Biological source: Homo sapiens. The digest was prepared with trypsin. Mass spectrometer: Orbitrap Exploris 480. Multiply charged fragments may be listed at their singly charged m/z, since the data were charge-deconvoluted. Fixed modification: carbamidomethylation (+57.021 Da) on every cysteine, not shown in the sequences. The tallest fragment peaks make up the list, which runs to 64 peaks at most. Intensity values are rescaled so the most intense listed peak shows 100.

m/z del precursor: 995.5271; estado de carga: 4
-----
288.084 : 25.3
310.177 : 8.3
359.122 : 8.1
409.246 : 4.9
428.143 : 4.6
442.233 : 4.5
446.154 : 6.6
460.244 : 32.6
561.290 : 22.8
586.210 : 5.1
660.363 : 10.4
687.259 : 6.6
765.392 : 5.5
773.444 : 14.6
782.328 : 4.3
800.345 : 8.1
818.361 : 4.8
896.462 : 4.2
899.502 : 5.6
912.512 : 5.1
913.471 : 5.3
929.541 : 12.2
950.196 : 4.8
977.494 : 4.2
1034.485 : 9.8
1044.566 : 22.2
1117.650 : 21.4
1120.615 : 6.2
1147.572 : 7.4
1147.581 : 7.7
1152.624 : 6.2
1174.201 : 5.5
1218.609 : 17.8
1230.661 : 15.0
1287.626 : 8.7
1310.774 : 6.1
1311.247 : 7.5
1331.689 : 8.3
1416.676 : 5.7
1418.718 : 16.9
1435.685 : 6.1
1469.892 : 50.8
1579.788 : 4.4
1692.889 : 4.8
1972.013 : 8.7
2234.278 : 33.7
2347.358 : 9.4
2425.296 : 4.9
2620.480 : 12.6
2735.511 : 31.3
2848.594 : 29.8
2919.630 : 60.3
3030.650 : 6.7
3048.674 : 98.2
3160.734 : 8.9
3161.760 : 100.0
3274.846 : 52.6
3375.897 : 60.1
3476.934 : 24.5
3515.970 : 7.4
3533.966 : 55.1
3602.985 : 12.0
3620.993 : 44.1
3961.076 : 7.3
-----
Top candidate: DGN[+0.9840]ASGTTLLEALDCILPPTRPTDKPLRLPLQDVYK (high)
PTMs: deamidation on N3 | Theoretical neutral mass: 3978.0772 Da | Cleavages seen: 19 of 35 | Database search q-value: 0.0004
Ion assignments:
b3 288.084
y2 310.177
b4 359.122
y3 409.246
b5-H2O 428.143
internal PTDK 442.233
b5 446.154
b7-H2O 586.210
b8-H2O 687.259
b9-H2O 800.345
b9 818.361
y23+++ 912.512
y24+++ 950.196
y19++ 1117.650
b22++ 1147.572
b32+++ 1152.624
y12 1469.892
y19 2234.278
y20 2347.358
y22 2620.480
y23 2735.511
y24 2848.594
y25 2919.630
y26-H2O 3030.650
y26 3048.674
y27 3161.760
y28 3274.846
y29 3375.897
y30 3476.934
y31-H2O 3515.970
y31 3533.966
y32-H2O 3602.985
y32 3620.993